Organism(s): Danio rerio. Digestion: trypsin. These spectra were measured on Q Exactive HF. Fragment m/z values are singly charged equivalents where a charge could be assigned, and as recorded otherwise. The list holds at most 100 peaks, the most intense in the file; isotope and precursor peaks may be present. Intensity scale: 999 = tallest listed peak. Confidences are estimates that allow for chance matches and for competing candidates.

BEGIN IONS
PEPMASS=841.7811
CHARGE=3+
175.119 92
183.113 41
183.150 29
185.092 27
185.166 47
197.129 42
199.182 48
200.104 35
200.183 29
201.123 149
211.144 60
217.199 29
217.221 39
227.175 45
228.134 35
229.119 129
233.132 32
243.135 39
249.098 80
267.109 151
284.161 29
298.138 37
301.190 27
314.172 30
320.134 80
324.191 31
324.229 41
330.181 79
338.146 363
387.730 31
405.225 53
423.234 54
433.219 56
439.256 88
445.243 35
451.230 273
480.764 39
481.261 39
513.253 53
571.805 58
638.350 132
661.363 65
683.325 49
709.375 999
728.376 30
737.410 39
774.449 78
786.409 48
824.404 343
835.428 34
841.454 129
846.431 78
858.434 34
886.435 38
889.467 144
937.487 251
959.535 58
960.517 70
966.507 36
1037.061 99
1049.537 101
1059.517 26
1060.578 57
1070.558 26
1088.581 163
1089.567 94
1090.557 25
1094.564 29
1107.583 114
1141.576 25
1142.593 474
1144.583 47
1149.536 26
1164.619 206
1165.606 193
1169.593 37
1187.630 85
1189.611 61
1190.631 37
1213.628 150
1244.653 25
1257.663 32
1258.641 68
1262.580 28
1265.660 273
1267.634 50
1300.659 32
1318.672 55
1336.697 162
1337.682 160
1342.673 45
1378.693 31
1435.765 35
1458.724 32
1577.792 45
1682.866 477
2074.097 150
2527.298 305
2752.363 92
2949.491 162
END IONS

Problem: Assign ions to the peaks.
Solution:
ion	m/z
y1	175.119
y4	513.253
y6	709.375
y7	824.404
y8	937.487
y10	1107.583
y11	1164.619
y12	1265.660
y13	1336.697
y14	1435.765
y20^2+	1037.061
b2	267.109
b3	338.146
b4	451.230
b6	661.363
b7	774.449
b7^2+	387.730
b8	889.467
b8^2+	445.243
b9	960.517
b9^2+	480.764
b10	1088.581
b11	1187.630
y10-18	1089.567
y10-17	1090.557
y13-18	1318.672
b2-18	249.098
b3-18	320.134
b4-18	433.219
b10-18	1070.558
b15-18^2+	728.376
a4	423.234
a10	1060.578
internal IP-28	183.150
internal PV	197.129
internal LL-28	199.182
internal AQ	200.104
internal LD-28	201.123
internal IP	211.144
internal LL	227.175
internal QV	228.134
internal LD	229.119
internal IPL	324.229
internal PLLD	439.256
internal PLLDAQ	638.350
b9^2+ isotope	481.261

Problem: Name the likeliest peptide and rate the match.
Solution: EHAIPLLDAQVATGGIIDPVNSHR - 98%

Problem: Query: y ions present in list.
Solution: y1, y4, y6, y7, y8, y10, y11, y12, y13, y14 and y20.

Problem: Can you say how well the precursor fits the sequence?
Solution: Error in ppm: -1.1 (calculated m/z 841.7820).